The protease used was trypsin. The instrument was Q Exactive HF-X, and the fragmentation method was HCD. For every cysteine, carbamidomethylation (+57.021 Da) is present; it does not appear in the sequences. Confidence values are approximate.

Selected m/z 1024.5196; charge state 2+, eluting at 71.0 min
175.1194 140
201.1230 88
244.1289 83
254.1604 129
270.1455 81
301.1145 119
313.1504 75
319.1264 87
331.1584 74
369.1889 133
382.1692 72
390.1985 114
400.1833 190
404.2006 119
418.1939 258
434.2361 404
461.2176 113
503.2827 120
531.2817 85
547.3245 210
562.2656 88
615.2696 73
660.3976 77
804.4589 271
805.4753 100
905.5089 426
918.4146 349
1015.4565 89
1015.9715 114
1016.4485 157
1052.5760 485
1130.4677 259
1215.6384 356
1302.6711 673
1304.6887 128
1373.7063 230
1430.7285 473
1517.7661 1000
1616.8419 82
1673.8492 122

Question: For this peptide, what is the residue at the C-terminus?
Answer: Arginine, i.e. R.

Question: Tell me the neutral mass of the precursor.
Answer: The calculation (m/z − 1.00728) × 2 returns 2047.025 Da.

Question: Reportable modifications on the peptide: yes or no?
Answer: No.

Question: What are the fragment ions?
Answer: 175.1194: y1; 434.2361: y4; 547.3245: y5; 660.3976: y6; 804.4589: y8; 905.5089: y9; 1052.5760: y10; 1215.6384: y11; 1302.6711: y12; 1373.7063: y13; 1430.7285: y14; 1517.7661: y15; 1616.8419: y16; 1673.8492: y17; 201.1230: b2; 531.2817: b6; 270.1455: b3-H2O; 503.2827: a6; 244.1289: internal SGV; 319.1264: internal SSSG

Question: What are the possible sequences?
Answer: ISSSGVSGASYFTGSIIGTTR
Certainty: confident

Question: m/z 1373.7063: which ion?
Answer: The signal at m/z 1373.7063 corresponds to y13, namely the last 13 residues (ASYFTGSIIGTTR), charge 1+.